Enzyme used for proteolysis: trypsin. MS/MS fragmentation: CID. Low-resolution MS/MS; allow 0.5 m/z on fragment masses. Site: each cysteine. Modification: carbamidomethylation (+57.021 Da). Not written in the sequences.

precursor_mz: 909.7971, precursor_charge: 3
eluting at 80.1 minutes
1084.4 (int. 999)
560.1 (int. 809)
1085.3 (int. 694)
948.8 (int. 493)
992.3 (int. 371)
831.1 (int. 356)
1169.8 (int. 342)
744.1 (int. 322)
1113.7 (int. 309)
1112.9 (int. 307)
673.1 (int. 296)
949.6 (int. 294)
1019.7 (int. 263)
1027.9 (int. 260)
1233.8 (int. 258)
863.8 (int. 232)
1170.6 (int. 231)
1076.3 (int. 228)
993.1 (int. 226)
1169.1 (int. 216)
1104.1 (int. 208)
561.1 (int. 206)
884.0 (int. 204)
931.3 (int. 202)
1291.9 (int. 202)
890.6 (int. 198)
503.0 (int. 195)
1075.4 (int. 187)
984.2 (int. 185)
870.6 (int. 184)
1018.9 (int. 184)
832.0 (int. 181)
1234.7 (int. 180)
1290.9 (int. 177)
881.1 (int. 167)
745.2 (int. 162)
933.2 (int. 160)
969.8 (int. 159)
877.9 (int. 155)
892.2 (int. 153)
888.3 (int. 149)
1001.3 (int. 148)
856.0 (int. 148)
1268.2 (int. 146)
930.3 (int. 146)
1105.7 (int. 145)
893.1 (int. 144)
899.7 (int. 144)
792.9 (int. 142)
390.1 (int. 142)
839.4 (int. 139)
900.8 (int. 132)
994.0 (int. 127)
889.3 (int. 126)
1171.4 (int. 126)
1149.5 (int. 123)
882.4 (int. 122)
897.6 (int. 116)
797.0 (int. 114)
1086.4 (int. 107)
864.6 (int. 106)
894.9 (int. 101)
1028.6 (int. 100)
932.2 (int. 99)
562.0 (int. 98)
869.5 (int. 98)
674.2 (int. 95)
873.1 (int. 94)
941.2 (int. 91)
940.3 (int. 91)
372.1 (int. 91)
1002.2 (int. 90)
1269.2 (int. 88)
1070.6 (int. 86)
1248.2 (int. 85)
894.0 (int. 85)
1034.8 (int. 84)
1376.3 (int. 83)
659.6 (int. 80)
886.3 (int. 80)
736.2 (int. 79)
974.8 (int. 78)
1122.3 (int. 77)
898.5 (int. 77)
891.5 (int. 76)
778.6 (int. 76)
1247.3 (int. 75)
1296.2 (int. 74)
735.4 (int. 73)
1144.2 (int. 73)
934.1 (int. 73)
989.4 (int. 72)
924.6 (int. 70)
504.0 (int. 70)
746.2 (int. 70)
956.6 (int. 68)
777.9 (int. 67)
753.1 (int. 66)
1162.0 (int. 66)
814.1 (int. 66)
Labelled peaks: y3 +ENK = 390.1 | y4 +I = 503.0 | y5 +G = 560.1 | y6 +L = 673.1 | y7 +A = 744.1 | y8 +S = 831.1 | y9 +V = 930.3 | y10 +A = 1001.3 | y22^2 = 1149.5 | b14^2 = 792.9 | b16^2 +AA = 863.8 | b18^2 +AV = 948.8 | b19^2 +S = 992.3 | b20^2 +A = 1027.9 | b21^2 +L = 1084.4 | b22^2 +G = 1112.9 | b23^2 +I = 1169.8 | b24^2 +E = 1233.8 | b25^2 +N = 1290.9 | y8-NH3 = 814.1 | y4 13C = 504.0 | y5 13C = 561.1 | y6 13C = 674.2 | y7 13C = 745.2 | y8 13C = 832.0 | y10 13C = 1002.2
Plausible peptides:
#1 TTNLPHM[Oxidation]LPSEEAFAAAVSALGIENK (99%)
Mods: oxidation on M7
Chemical formula: C119H191N31O40S
Theoretical neutral mass: 2726.3585 Da
Precursor error: +4.0 ppm
Explained intensity: 41%